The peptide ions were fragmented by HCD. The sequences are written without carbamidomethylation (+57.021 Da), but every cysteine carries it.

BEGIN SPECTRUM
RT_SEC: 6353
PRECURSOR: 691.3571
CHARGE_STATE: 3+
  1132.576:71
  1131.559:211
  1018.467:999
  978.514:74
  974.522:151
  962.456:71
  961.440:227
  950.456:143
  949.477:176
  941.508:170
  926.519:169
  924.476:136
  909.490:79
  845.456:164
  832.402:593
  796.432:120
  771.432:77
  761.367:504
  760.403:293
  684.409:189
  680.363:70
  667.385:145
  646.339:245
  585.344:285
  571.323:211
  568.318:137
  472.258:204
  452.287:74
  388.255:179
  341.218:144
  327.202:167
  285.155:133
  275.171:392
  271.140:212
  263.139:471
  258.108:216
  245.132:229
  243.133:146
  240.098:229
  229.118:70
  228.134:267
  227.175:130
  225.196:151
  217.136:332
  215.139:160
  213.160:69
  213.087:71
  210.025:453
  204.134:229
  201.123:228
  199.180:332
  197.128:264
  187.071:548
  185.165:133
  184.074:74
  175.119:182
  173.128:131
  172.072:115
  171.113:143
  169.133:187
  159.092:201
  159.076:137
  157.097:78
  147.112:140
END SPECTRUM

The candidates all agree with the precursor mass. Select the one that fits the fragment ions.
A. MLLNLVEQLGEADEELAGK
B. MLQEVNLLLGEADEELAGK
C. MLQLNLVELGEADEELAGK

Candidate A. Matching b and y ions: 15 for A, 12 for B and 12 for C.

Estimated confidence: near certain, 99%
Peak labels: 147.11 y1 | 159.08 internal GE-CO | 171.11 internal LG | 185.17 internal LV-CO | 187.07 internal GE | 199.18 internal LL-CO | 201.12 internal VE-CO | 204.13 y2 | 213.16 internal LV | 215.14 internal EL-CO | 217.14 a2 | 227.18 internal LL | 228.13 internal LN | 229.12 internal VE | 240.10 internal EQ-H2O | 243.13 internal EL | 245.13 b2 | 258.11 internal EQ | 275.17 y3 | 327.20 internal NLV | 341.22 internal LLN | 388.26 y4 | 472.26 b4 | 568.32 b5-NH3 | 585.34 b5 | 646.34 y6 | 667.39 b6-NH3 | 684.41 b6 | 761.37 y7 | 796.43 b7-NH3 | 832.40 y8 | 924.48 b8-NH3 | 941.51 b8 | 961.44 y9 | 1018.47 y10 | 1131.56 y11